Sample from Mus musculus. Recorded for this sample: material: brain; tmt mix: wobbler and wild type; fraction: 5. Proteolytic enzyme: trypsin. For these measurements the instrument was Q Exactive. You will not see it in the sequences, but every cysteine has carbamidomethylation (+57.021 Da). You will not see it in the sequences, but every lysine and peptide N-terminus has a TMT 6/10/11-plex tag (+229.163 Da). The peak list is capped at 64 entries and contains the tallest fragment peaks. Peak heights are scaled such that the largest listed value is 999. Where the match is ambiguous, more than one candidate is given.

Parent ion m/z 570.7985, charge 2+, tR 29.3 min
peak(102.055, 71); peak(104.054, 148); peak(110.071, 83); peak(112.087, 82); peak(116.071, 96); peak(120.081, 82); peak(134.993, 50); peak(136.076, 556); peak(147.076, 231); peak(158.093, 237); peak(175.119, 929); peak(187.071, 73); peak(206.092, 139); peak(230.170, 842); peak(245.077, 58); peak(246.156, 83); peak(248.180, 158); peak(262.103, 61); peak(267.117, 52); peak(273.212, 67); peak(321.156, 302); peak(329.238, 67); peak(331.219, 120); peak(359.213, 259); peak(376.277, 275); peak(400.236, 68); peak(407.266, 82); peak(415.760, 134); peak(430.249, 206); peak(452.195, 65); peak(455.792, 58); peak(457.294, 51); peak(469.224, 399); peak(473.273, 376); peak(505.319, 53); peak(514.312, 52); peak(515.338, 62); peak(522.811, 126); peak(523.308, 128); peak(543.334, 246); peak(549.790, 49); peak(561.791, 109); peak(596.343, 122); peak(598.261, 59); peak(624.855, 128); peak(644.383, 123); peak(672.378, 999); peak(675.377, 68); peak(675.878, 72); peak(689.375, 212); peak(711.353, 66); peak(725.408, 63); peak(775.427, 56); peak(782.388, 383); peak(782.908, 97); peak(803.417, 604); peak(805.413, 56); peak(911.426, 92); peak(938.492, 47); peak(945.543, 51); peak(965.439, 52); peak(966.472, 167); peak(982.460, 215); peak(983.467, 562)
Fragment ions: 175.119: y(1) +R; 469.224: y(3) +MY; 598.261: y(4) +E; 711.353: y(5) +L; 782.388: y(6) +A; 359.213: b(1) +E; 430.249: b(2) +A; 543.334: b(3) +L; 672.378: b(4) +E; 803.417: b(5) +M; 158.093: y(1)-NH3; 321.156: y(2)-NH3; 452.195: y(3)-NH3; 331.219: a(1); 515.338: a(3); 644.383: a(4); 775.427: a(5); 561.791: parent-H2O++; 102.055: Imm-E; 104.054: Imm-M; 112.087: Imm-R-NH3; 136.076: Imm-Y; 230.170: whole tag
Proposed sequence: EALEMYR - 99%
PTMs: only the fixed ones; Calculated monoisotopic mass: 1139.5848 Da; Cleavages seen: 6 of 6; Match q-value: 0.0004; Protein match: Diacylglycerol kinase zeta (Dgkz, Q80UP3); Residues: 336-342; Observed mass: 1139.582 Da